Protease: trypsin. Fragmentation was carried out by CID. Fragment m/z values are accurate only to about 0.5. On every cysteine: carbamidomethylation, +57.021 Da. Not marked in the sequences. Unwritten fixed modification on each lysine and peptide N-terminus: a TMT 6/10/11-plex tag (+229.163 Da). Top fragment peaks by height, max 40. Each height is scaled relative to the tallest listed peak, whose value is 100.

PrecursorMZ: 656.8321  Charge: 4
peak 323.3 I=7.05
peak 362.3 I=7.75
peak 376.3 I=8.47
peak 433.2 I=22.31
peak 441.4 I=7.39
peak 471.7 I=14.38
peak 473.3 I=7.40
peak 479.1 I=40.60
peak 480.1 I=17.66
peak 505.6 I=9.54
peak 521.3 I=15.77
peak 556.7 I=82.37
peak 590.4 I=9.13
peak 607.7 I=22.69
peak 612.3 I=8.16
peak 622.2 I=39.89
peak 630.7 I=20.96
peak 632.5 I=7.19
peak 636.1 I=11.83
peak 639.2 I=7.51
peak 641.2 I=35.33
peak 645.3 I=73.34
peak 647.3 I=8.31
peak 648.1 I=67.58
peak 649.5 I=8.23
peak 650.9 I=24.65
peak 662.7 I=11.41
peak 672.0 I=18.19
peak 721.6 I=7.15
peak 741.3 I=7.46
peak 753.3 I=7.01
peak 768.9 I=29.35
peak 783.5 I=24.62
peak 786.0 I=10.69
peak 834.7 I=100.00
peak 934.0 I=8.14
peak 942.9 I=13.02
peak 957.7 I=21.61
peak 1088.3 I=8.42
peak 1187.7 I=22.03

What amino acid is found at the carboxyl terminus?
Arginine, symbol R.

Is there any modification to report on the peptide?
The answer is no.

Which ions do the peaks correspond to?
471.7 y7++
521.3 y8++
607.7 y10++
721.6 y12++
786.0 y13++
834.7 y14++
556.7 y14+++
590.4 y15+++
942.9 y16++
612.3 b4+
741.3 b5+
957.7 b7+
783.5 b13-H2O++
672.0 y11++ or y17+++

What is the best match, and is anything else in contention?
IPATEDTPEVEGDVPELYHQR
Match probability: 0.99

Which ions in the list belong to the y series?
y7, y8, y10, y12, y13, y14, y15 and y16.